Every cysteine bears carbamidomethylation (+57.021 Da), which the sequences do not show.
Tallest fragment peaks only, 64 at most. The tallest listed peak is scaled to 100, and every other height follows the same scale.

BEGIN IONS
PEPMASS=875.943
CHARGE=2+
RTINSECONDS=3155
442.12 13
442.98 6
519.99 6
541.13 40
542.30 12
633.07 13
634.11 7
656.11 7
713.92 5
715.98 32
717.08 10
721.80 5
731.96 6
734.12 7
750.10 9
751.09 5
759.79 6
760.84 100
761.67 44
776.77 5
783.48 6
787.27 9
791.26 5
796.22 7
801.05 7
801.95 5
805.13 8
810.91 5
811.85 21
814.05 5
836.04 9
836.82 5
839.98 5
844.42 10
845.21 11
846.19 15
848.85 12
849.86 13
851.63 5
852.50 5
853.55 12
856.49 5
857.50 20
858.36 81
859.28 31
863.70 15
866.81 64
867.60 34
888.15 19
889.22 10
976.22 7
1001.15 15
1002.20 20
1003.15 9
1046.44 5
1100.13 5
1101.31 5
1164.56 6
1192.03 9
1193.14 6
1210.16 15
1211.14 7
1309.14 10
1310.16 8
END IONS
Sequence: ETPEGHVITMDVPGLR
Confidence: 99%
PTMs: none | Calculated monoisotopic mass: 1749.8720 Da | Bond coverage: 7 of 15 | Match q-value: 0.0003 | Measured neutral mass: 1749.871 Da | Order not fixed by the main ion series: E1-T2, P3-V7, P13-R16
Peak annotations: 442.12 (y4), 541.13 (y5), 656.11 (y6), 787.27 (y7), 888.15 (y8), 1001.15 (y9), 760.84 (y14^2), 750.10 (b7), 1210.16 (b11), 1309.14 (b12), 633.07 (b6-H2O), 731.96 (b7-H2O), 845.21 (b8-H2O), 866.81 (prec-H2O^2), 542.30 (y5 iso1), 634.11 (b6-H2O iso1), 751.09 (b7 iso1), 889.22 (y8 iso1), 1211.14 (b11 iso1), 1310.16 (b12 iso1)

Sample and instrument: Digestion was done with trypsin. Spectra were acquired by CID fragmentation. Fragment tolerance: 0.5 m/z.